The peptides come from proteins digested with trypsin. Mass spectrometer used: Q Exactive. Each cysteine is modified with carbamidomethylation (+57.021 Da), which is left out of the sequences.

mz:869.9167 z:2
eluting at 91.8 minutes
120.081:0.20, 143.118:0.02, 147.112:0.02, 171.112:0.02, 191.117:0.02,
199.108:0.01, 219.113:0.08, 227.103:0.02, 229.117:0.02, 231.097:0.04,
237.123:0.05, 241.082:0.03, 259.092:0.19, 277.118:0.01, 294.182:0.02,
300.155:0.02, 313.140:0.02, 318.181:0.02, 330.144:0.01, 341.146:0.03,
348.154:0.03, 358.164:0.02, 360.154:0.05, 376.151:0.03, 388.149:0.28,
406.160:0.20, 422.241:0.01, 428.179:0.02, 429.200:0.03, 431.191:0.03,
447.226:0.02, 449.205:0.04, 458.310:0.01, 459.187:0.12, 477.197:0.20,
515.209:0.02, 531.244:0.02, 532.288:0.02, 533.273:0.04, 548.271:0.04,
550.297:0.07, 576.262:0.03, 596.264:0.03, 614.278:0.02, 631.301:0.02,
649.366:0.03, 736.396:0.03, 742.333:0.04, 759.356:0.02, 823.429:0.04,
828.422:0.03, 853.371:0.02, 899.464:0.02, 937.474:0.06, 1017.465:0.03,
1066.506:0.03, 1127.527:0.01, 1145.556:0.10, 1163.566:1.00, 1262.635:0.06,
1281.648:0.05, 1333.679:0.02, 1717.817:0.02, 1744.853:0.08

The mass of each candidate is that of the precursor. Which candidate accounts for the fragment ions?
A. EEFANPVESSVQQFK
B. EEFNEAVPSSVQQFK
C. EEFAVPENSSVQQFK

Choice C (EEFAVPENSSVQQFK). Series b and y, matched ions: 12 for A, 10 for B and 16 for C.

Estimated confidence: near certain
Explained peaks: imm F at 120.08, int(AV-CO) at 143.12, y1 at 147.11, int(AV) at 171.11, int(FA-CO) at 191.12, int(PE-CO) at 199.11, int(FA) at 219.11, int(PE) at 227.10, a2 at 231.10, b2-H2O at 241.08, b2 at 259.09, int(EF) at 277.12, y2 at 294.18, int(FAV) at 318.18, int(EFA-H2O) at 330.14, int(PEN) at 341.15, int(EFA) at 348.15, b3-H2O at 388.15, b3 at 406.16, y3 at 422.24, int(PENS) at 428.18, int(EFAV) at 447.23, a4 at 449.21, b4-H2O at 459.19, b4 at 477.20, int(PENSS) at 515.21, y4-H2O at 532.29, y4-NH3 at 533.27, a5 at 548.27, y4 at 550.30, b5 at 576.26, int(PENSSV) at 614.28, y5 at 649.37, y6 at 736.40, y7 at 823.43, y8 at 937.47, y9 at 1066.51, y10-H2O at 1145.56, y10 at 1163.57, y11 at 1262.64, y12 at 1333.68